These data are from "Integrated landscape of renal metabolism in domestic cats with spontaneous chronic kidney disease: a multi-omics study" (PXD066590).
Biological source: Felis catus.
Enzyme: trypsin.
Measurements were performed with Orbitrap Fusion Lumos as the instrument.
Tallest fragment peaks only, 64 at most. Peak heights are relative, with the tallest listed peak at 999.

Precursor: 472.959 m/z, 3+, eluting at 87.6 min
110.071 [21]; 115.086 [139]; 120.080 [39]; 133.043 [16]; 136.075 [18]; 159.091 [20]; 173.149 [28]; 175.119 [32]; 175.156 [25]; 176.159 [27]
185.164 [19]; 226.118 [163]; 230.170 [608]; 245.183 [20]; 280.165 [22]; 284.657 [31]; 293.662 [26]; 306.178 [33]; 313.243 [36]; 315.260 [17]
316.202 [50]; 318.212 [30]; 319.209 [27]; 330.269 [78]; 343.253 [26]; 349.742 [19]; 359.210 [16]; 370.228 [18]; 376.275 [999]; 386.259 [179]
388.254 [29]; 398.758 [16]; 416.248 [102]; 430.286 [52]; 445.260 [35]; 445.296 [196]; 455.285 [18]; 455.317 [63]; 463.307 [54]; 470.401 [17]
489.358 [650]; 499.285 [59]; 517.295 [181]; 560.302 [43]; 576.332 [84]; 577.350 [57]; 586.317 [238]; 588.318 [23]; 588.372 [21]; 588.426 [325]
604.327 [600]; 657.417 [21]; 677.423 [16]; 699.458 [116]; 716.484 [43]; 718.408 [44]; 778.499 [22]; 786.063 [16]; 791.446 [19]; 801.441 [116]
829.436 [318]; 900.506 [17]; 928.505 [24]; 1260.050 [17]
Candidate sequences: {"[+229.1629]-WTSPQVIK[+229.1629]": "99%"}
PTMs: a TMT 6/10/11-plex tag on the N-terminus and a TMT 6/10/11-plex tag on K8 | Elemental formula: C61[13C]8H111N13[15N]2O16 | Explained intensity: 74% | Cleavages seen: 7 of 7 | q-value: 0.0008 | Protein: Multifunctional fusion protein (ALDH4A1, A0ABI7YPM2) | Location: 541-548 | Taxon: Felis catus | Order not shown by the fragments: none
Peak identities:
m/z 159.091: W immonium
m/z 226.118: internal PQ
m/z 230.170: cleaved tag
m/z 245.183: y2 2+
m/z 376.275: y1
m/z 388.254: a1
m/z 398.758: y5-NH3 2+
m/z 416.248: b1
m/z 489.358: y2
m/z 499.285: b2-H2O
m/z 517.295: b2
m/z 576.332: a3
m/z 586.317: b3-H2O
m/z 588.426: y3
m/z 604.327: b3
m/z 699.458: y4-NH3
m/z 716.484: y4
m/z 801.441: a5
m/z 829.436: b5
m/z 900.506: a6
m/z 928.505: b6